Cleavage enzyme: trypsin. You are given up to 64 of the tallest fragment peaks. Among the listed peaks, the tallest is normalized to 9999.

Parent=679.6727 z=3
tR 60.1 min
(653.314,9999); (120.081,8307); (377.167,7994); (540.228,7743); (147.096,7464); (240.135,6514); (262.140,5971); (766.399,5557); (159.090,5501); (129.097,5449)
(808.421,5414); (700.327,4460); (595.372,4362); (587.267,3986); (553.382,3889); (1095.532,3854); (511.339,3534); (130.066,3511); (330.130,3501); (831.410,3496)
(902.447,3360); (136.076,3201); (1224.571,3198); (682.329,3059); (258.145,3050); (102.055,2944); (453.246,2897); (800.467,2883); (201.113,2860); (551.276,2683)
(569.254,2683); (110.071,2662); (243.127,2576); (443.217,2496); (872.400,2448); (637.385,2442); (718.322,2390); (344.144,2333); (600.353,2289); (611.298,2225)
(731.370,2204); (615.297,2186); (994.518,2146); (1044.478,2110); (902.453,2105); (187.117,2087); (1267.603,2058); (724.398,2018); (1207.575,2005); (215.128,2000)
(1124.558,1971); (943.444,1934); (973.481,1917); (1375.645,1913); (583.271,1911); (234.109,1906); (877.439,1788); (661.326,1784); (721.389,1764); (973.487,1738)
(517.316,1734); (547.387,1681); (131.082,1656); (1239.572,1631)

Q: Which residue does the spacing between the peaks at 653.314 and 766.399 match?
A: Peak-to-peak difference 113.085; matches leucine or isoleucine (L/I), residue mass 113.084.

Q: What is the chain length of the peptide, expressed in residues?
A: Number of residues: 18.

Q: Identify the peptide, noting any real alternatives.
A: ASVVDDIIESNQILYN[+0.9840]DK
ID confidence: high

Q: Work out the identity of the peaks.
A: 653.31 y5, 377.17 y3, 540.23 y4, 240.14 b3-H2O, 262.14 y2, 766.40 y6, 587.27 b6, 1095.53 y9, 330.13 VDD internal, 136.08 Imm-Y, 1224.57 y10, 258.15 b3, 102.06 Imm-E, 569.25 b6-H2O, 344.14 DDI internal, 131.08 a2

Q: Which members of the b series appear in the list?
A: b3 and b6.

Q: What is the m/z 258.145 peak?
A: The peak at m/z 258.145 belongs to b3, i.e. the first 3 residues (ASV), charge 1+.